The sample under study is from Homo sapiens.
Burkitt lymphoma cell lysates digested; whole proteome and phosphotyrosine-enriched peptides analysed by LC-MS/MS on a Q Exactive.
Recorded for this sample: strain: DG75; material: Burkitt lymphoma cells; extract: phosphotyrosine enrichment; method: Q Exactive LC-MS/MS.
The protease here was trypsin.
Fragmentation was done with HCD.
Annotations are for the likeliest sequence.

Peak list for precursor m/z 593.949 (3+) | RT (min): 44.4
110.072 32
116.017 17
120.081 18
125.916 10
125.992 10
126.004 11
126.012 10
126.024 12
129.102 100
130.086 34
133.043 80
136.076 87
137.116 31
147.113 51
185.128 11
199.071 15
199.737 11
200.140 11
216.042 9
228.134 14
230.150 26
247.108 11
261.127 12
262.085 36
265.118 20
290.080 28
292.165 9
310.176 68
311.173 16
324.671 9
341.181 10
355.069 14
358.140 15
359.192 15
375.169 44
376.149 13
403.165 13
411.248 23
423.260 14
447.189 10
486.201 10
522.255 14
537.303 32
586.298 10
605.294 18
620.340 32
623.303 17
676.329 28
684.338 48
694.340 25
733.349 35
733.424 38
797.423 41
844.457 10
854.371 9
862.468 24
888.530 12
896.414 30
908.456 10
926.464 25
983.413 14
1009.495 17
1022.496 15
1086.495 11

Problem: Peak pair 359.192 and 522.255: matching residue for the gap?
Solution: The residue mass of tyrosine (Y) is 163.063, which matches the gap of 163.063.

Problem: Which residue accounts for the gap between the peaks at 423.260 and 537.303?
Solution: Difference 114.043, in line with asparagine (N) (residue mass 114.043).

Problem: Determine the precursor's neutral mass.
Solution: Evaluating 3 × (m/z − 1.00728) gives 1778.825 Da.

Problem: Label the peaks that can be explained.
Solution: [(129.102, "y1-H2O"), (130.086, "y1-NH3"), (133.043, "immonium C(cam)"), (136.076, "immonium Y"), (147.113, "y1"), (230.150, "b2"), (292.165, "y2-H2O"), (310.176, "y2"), (341.181, "b3-H2O"), (359.192, "b3"), (375.169, "int(LM[+15.9949]N)"), (403.165, "int(C[+57.0215]EL)"), (423.260, "y3"), (522.255, "b4"), (537.303, "y4"), (605.294, "b5-H2O"), (620.340, "y5-CH4SO"), (623.303, "b5"), (676.329, "b6-H2O"), (684.338, "y5"), (694.340, "b6"), (733.424, "y6-CH4SO"), (797.423, "y6"), (854.371, "b7"), (862.468, "y7-CH4SO"), (908.456, "y7-H2O"), (926.464, "y7"), (983.413, "b8"), (1022.496, "y8-CH4SO"), (1086.495, "y8")]

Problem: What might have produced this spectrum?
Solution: TKEYTAC[+57.0215]ELM[+15.9949]NIYK
Confidence: 0.99

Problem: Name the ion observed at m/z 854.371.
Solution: Assignment for m/z 854.371: b7, i.e. the first 7 residues (TKEYTAC), charge 1+.